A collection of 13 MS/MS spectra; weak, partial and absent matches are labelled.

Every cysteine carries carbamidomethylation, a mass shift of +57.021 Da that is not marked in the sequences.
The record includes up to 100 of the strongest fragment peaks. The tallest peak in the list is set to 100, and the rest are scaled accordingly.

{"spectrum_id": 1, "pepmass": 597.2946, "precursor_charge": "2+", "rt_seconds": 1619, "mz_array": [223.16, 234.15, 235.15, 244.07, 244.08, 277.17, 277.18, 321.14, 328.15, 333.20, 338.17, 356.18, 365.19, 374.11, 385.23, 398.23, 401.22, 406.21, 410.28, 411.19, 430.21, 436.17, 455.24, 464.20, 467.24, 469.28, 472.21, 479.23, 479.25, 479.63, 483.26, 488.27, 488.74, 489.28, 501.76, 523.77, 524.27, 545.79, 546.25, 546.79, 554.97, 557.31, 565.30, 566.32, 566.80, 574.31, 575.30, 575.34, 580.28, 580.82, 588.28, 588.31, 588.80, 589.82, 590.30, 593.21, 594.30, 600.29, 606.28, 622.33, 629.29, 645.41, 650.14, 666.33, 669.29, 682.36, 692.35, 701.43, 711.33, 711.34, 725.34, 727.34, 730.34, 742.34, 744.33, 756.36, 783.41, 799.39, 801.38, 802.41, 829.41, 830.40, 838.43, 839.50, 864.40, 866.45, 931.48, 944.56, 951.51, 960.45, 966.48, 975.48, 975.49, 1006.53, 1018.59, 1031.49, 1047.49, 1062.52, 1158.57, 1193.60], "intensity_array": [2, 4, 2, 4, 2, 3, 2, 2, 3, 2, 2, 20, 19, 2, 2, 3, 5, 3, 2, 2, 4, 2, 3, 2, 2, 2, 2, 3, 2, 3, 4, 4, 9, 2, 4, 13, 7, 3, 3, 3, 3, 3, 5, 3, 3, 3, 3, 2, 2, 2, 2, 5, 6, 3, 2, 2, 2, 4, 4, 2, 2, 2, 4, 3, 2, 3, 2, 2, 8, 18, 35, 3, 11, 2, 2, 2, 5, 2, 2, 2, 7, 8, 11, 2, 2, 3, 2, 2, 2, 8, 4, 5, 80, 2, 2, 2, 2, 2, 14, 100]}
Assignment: FAHLCTVMSK
Chance of being right: 0.99
Chemical formula: C52H84N14O14S2
Assigned peaks: y2 at 234.15 | b3-H2O at 338.17 | b3 at 356.18 | y3 at 365.19 | b7-H2O++ at 406.21 | internal HLC at 411.19 | y8-H2O++ at 479.23 | y9++ at 523.77 | y5 at 565.30 | prec-H2O++ at 588.28 | prec-NH3++ at 588.80 | b5 at 629.29 | y6 at 725.34 | b6 at 730.34 | b7 at 829.41 | y7 at 838.43 | b8 at 960.45 | y8 at 975.48 | b9 at 1047.49 | prec at 1193.60

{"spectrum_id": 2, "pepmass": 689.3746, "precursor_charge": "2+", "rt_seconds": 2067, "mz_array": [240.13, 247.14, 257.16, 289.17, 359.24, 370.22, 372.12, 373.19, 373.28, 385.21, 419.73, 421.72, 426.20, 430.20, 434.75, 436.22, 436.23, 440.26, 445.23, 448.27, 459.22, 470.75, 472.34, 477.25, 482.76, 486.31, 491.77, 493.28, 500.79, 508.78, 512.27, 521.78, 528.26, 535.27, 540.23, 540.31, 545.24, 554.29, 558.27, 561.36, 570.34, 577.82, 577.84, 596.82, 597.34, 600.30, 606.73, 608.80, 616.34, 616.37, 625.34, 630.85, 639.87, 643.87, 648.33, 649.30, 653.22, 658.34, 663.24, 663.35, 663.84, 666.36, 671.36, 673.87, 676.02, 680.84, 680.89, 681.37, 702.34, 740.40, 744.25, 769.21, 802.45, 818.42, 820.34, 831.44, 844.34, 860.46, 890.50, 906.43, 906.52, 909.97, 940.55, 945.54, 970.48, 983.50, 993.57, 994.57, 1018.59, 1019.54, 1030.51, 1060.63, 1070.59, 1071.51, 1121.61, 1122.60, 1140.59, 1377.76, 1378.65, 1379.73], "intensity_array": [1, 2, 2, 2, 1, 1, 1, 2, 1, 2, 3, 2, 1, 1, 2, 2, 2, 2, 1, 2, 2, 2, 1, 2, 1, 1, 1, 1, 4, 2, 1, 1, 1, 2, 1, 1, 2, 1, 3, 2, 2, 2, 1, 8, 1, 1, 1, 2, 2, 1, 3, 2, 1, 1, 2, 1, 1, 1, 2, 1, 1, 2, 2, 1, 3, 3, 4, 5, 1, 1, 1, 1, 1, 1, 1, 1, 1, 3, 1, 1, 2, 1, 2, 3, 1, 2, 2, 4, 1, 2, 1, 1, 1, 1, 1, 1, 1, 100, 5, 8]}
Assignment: KQQSFAESILAR
Chance of being right: 0.90
Chemical formula: C60H100N18O19 | Protein: Glycerol-3-phosphate acyltransferase 9 (GPAT9, Q8GWG0)
Assigned peaks: b2-NH3 at 240.13 | b2 at 257.16 | y3 at 359.24 | b3 at 385.21 | y11++ at 625.34 | b8 at 906.43 | y8 at 906.52 | y10 at 1121.61

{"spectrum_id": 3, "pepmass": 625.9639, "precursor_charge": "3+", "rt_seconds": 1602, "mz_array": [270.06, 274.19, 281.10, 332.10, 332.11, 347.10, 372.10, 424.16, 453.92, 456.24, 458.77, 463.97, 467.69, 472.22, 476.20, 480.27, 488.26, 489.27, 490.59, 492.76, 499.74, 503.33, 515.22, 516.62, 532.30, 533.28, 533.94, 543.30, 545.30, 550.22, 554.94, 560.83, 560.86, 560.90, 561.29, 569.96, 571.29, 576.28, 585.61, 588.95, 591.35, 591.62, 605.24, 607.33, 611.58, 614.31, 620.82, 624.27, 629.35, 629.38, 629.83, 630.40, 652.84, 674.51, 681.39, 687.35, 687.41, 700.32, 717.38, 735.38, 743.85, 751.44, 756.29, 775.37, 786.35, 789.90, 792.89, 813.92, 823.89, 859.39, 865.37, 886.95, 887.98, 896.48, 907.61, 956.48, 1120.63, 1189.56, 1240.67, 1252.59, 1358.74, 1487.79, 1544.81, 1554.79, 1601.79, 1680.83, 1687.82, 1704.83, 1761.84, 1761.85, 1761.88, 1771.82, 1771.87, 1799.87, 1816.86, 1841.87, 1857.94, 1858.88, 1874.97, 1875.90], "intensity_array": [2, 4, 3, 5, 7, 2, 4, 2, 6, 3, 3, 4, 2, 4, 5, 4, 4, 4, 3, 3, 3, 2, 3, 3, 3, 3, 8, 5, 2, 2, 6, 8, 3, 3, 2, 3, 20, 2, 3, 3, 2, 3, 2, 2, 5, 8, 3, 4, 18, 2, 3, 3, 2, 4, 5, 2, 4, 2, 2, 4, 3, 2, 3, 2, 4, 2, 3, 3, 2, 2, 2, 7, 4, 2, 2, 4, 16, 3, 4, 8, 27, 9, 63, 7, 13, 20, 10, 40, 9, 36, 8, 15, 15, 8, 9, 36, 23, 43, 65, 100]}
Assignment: NGCGETHGRFEEITIR
Chance of being right: 0.98
Chemical formula: C77H122N26O27S
Assigned peaks: b3 at 332.11 | b4-NH3 at 372.10 | b9-H2O++ at 476.20 | y8++ at 532.30 | b10-NH3++ at 550.22 | y10-NH3++ at 620.82 | y10++ at 629.35 | y12-H2O++ at 735.38 | b7 at 756.29 | b14-NH3++ at 786.35 | y9 at 1120.63 | y10-NH3 at 1240.67 | y11 at 1358.74 | y12 at 1487.79 | y13 at 1544.81 | y14-NH3 at 1687.82 | y14 at 1704.83 | y15 at 1761.84 | prec at 1875.90

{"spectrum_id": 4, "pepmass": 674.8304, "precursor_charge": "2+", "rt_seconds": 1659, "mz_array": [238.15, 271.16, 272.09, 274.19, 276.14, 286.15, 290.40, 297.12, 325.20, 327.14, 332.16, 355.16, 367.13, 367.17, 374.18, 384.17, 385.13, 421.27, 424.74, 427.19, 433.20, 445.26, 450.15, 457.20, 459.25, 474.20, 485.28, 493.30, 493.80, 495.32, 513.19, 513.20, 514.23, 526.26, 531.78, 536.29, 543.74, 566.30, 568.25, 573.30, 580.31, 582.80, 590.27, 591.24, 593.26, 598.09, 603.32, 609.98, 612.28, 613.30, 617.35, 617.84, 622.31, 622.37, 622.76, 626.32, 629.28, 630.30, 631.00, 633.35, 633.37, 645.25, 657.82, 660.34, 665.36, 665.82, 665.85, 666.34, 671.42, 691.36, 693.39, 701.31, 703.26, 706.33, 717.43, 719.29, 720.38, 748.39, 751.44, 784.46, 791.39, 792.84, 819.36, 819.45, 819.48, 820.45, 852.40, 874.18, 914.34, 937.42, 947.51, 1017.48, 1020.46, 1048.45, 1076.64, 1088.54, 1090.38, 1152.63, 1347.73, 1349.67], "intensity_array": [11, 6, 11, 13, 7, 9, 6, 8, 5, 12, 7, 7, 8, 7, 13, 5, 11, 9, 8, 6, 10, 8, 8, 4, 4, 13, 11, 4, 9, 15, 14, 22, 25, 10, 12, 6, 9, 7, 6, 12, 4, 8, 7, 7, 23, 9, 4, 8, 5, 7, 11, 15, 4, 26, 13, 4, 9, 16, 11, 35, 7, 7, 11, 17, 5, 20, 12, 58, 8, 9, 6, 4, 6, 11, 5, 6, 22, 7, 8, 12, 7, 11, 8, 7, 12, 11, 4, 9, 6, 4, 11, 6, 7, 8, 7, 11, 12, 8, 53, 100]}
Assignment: QGSEQVSPDFVR
Chance of being right: 0.90
Chemical formula: C57H89N17O21
Assigned peaks: y2 at 274.19 | y3 at 421.27 | b5-NH3 at 513.20 | y4 at 536.29 | y10-H2O++ at 573.30 | b6-NH3 at 612.28 | y5 at 633.35 | y6 at 720.38 | y7 at 819.45 | y8 at 947.51

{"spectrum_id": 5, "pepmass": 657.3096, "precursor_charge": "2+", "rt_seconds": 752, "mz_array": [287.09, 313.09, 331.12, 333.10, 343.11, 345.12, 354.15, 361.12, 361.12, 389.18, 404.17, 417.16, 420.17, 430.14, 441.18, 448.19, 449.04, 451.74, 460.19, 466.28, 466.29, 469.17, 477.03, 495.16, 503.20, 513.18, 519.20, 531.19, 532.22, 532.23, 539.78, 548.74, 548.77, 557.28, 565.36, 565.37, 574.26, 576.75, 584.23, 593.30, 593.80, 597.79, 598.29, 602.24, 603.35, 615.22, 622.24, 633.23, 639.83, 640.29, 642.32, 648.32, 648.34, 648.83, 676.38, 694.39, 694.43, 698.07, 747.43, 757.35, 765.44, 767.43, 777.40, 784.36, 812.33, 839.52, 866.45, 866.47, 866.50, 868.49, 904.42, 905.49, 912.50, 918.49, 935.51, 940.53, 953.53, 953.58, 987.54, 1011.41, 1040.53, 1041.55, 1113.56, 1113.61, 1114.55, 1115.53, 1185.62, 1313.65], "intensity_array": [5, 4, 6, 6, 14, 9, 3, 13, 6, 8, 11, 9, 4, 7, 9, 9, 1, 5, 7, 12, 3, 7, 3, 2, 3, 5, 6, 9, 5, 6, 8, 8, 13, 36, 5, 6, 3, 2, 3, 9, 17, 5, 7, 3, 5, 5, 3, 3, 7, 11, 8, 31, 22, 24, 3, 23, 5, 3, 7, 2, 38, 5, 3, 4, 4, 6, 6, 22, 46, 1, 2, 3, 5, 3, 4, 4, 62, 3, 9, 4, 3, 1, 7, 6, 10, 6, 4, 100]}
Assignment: EACSTAEVYKR
Chance of being right: 0.99
Chemical formula: C54H88N16O20S | Protein: 4-diphosphocytidyl-2-C-methyl-D-erythritol kinase, chloroplastic (ISPE, O81014)
Assigned peaks: b3-H2O at 343.11 | b3 at 361.12 | b4-H2O at 430.14 | y3 at 466.28 | b5-H2O at 531.19 | y9++ at 557.28 | prec-H2O++ at 648.32 | y5-H2O at 676.38 | y5 at 694.39 | y6-H2O at 747.43 | y6 at 765.44 | y7 at 866.47 | y8-H2O at 935.51 | b9 at 1011.41

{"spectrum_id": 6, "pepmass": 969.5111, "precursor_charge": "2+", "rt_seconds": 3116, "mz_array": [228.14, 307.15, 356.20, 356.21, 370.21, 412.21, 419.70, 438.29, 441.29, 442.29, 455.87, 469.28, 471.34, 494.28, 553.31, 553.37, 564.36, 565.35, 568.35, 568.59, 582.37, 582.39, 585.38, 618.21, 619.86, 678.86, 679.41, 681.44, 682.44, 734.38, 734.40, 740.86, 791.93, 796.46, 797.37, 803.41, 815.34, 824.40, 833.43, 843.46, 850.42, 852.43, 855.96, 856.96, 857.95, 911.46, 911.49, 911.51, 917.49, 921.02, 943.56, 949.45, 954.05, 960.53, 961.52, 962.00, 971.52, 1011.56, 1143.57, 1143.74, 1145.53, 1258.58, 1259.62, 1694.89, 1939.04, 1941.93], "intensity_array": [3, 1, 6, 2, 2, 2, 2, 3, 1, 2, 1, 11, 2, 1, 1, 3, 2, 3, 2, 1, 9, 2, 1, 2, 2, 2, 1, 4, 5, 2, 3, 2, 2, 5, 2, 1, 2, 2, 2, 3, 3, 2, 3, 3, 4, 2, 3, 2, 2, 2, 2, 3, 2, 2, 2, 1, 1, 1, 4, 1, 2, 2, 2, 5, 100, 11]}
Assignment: VQQLLVDFFNGKELCK
Chance of being right: 0.99
Chemical formula: C88H140N22O25S | Protein: Heat shock 70 kDa protein 3 (HSP70-3, O65719)
Assigned peaks: b2 at 228.14 | y2 at 307.15 | b3 at 356.20 | a4 at 441.29 | b4 at 469.28 | b5-H2O at 564.36 | b5-NH3 at 565.35 | b5 at 582.37 | b6 at 681.44 | y6 at 734.38 | y13++ at 791.93 | b7 at 796.46 | y14++ at 855.96 | y15-NH3++ at 911.46 | prec-H2O++ at 960.53

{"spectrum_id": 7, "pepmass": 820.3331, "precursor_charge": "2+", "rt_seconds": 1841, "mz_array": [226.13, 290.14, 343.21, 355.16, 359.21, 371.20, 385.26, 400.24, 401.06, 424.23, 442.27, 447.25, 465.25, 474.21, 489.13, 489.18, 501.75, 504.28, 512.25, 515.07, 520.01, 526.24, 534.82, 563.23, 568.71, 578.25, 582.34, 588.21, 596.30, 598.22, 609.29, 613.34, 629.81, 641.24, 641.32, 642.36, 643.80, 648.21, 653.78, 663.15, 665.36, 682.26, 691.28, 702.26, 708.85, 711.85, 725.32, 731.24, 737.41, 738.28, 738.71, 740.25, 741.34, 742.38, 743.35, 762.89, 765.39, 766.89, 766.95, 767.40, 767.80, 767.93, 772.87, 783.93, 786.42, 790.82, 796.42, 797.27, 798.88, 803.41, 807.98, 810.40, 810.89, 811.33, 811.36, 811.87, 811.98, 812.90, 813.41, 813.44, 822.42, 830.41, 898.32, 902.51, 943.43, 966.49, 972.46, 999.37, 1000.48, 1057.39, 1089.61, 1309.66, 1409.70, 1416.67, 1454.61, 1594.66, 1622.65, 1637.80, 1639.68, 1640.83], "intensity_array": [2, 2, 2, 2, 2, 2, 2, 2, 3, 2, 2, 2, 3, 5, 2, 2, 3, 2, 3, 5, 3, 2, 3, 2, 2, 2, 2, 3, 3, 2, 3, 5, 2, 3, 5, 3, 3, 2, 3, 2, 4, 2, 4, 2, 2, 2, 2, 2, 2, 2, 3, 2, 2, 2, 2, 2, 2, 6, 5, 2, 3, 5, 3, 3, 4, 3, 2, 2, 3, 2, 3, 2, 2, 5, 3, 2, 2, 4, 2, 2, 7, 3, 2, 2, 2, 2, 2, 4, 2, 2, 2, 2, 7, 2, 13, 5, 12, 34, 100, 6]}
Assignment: WFLGHTCCDACGR
Chance of being right: 0.90
Chemical formula: C68H98N22O20S3
Assigned peaks: b3 at 447.25 | b4 at 504.28 | y9++ at 568.71 | y5 at 578.25 | y10-H2O++ at 588.21 | b5 at 641.32 | y6 at 738.28 | b6 at 742.38 | prec-H2O++ at 811.33 | y7 at 898.32 | y8 at 999.37 | prec at 1639.68

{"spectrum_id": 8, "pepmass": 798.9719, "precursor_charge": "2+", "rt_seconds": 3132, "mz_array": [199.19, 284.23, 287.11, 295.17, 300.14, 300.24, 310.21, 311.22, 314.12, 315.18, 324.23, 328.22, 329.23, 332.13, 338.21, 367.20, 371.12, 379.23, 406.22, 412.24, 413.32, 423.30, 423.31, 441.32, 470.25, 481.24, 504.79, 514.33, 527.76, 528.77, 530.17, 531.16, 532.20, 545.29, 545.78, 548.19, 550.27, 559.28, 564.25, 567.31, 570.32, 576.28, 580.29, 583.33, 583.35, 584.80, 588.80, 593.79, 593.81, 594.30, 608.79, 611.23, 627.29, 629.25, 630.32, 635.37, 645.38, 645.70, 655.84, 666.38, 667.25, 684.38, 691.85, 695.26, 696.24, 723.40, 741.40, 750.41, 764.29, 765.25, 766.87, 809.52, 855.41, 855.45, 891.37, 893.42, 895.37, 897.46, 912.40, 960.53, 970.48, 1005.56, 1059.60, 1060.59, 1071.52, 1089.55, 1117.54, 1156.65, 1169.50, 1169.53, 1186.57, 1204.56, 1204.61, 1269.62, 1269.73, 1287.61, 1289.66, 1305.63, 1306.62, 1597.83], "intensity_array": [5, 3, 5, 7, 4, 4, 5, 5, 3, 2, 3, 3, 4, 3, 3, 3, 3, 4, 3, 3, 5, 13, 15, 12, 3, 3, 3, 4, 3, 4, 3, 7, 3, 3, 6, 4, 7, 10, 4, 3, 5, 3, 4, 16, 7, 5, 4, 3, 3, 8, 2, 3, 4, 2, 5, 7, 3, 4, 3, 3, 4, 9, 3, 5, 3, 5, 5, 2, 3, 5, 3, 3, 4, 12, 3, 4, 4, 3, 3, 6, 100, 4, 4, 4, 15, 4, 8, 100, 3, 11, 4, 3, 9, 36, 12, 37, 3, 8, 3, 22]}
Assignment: IITLPVTNTIADGLR
Chance of being right: 0.85
Chemical formula: C71H125N19O22
Assigned peaks: a2 at 199.19 | b3-H2O at 310.21 | b3 at 328.22 | b4-H2O at 423.30 | b4 at 441.32 | y11-NH3++ at 570.32 | y12++ at 635.37 | y9 at 960.53 | y10 at 1059.60 | y11 at 1156.65 | y12 at 1269.73

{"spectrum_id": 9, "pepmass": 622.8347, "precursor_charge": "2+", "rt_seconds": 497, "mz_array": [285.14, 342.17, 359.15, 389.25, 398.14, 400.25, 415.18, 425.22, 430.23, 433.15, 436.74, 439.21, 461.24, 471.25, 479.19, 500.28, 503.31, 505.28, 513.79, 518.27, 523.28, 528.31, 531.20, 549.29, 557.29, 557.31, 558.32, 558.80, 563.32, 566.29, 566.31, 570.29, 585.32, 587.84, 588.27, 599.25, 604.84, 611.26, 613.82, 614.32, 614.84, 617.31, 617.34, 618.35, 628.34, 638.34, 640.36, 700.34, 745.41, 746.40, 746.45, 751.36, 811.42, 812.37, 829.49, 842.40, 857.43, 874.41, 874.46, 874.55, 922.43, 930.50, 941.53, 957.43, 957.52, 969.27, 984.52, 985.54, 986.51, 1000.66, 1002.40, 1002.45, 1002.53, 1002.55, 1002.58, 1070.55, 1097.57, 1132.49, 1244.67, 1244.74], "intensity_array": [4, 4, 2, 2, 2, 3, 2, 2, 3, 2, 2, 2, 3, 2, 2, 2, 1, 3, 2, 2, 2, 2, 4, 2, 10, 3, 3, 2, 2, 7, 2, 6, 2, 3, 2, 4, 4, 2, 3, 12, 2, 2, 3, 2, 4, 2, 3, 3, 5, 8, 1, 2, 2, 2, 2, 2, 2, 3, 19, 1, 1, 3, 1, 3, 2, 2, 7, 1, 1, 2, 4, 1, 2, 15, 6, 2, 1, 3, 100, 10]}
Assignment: LEKEQNSQLR
Chance of being right: 0.95
Chemical formula: C51H89N17O19
Assigned peaks: b4 at 500.28 | y9-H2O++ at 557.29 | y9++ at 566.29 | prec-H2O++ at 613.82 | prec-NH3++ at 614.32 | y5 at 617.34 | b5 at 628.34 | y6 at 745.41 | b7-H2O at 811.42 | b7-NH3 at 812.37 | y7-NH3 at 857.43 | y7 at 874.46 | y8-H2O at 984.52 | y8 at 1002.53 | b9 at 1070.55 | prec at 1244.67

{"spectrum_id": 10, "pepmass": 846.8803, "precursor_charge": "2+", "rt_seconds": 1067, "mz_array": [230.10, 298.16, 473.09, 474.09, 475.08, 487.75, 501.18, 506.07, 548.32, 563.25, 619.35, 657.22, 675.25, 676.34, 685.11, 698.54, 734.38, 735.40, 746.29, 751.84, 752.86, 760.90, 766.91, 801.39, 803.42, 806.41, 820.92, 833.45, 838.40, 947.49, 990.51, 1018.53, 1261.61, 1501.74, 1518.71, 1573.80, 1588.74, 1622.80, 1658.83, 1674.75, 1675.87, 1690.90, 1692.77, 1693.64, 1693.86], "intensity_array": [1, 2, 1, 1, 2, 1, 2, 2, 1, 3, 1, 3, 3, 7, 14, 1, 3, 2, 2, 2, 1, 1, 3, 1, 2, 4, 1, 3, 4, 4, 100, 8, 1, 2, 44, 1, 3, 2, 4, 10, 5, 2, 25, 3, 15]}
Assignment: SSPCNEANVDANTVSK
Chance of being right: 0.90
Chemical formula: C66H109N21O29S
Assigned peaks: y5 at 548.32 | y6 at 619.35 | b6 at 675.25 | y7 at 734.38 | b7 at 746.29 | y8 at 833.45 | y9 at 947.49 | y10 at 1018.53 | y12 at 1261.61 | y14 at 1518.71 | prec at 1692.77

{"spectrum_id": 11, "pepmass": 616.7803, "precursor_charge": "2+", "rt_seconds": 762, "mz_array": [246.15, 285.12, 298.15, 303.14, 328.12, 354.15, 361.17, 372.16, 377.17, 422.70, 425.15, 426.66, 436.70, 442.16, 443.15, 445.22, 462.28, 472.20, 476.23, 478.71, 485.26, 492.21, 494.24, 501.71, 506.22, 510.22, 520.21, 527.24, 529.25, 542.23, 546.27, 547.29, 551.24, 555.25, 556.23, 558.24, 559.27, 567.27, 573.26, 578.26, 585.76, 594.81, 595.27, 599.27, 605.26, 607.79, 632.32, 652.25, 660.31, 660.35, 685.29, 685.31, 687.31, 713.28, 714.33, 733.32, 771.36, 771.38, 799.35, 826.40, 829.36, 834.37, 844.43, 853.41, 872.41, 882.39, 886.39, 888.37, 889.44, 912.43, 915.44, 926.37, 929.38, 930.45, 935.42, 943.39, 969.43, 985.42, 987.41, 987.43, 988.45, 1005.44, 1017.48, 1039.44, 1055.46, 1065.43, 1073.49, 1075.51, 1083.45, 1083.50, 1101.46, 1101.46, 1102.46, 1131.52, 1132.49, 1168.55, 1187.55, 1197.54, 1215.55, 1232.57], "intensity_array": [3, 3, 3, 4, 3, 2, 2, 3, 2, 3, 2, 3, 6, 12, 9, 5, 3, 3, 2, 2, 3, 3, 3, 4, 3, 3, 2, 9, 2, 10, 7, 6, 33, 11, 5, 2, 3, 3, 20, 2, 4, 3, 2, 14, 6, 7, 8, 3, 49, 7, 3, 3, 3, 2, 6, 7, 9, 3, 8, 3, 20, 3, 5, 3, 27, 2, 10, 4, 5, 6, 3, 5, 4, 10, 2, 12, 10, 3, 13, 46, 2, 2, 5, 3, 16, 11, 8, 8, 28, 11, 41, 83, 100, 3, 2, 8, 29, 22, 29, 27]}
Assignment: TGGSSRNPDDNL
Chance of being right: 0.99
Chemical formula: C47H77N17O22
Assigned peaks: y2 at 246.15 | b4-H2O at 285.12 | b4 at 303.14 | internal PDD at 328.12 | b5-H2O at 372.16 | b9++ at 436.70 | internal SSRN at 445.22 | b6-NH3 at 529.25 | b11-H2O++ at 542.23 | b6 at 546.27 | b11++ at 551.24 | y5-H2O at 555.25 | y5-NH3 at 556.23 | y5 at 573.26 | prec-H2O++ at 607.79 | a7 at 632.32 | b7 at 660.31 | y6 at 687.31 | b9 at 872.41 | y8-H2O at 912.43 | y8 at 930.45 | b10-H2O at 969.43 | b10 at 987.41 | y9 at 1017.48 | b11-H2O at 1083.45 | b11 at 1101.46 | y11 at 1131.52 | prec at 1232.57

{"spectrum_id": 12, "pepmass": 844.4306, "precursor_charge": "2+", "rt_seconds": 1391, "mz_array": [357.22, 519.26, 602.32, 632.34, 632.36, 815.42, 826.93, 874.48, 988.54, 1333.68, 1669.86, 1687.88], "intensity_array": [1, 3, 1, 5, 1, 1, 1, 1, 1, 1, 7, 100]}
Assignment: LKDGASQDQILNETR
Chance of being right: 0.60
Assigned peaks: b3 at 357.22 | y4 at 519.26 | y5 at 632.34

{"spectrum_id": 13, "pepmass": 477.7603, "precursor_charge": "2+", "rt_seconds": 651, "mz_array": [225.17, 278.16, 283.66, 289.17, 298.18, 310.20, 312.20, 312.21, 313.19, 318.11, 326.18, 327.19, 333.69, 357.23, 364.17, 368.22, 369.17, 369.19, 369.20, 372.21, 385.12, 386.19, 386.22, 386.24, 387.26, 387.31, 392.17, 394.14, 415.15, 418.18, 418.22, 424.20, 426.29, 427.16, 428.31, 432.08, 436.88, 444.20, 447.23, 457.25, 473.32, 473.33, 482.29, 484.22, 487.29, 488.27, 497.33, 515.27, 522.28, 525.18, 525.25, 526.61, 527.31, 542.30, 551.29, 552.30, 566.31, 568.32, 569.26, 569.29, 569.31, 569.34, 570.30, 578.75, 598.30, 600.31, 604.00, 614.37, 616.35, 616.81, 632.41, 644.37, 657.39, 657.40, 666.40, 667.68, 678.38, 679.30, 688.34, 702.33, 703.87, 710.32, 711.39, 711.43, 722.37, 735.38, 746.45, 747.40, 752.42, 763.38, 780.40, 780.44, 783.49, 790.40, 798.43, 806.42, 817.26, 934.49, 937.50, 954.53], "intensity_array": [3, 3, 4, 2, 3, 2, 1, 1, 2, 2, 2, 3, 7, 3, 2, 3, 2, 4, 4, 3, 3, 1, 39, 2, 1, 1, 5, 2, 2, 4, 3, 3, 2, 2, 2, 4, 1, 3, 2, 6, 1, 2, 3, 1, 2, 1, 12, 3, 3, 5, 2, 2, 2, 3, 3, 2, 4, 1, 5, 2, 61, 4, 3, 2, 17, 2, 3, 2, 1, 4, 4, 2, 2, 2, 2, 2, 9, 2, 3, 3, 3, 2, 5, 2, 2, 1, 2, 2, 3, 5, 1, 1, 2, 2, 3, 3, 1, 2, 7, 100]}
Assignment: SRIPDPNR
Chance of being right: 0.95
Chemical formula: C39H67N15O13
Assigned peaks: internal IPD at 326.18 | b6++ at 333.69 | b3 at 357.23 | y3-NH3 at 369.19 | y3 at 386.22 | y4-NH3 at 484.22 | b5 at 569.31 | y5 at 598.30 | y6 at 711.39 | b7-NH3 at 763.38 | prec at 954.53

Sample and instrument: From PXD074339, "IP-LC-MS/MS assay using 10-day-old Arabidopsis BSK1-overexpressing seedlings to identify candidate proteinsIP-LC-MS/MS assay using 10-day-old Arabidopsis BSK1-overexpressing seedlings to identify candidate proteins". The sample under study is from Arabidopsis thaliana. Sample conditions: material: seedlings; time: 10 days; extract: anti-GFP immunoprecipitation. Protease: trypsin. For these measurements the instrument was timsTOF Pro and fragmentation was done by CID.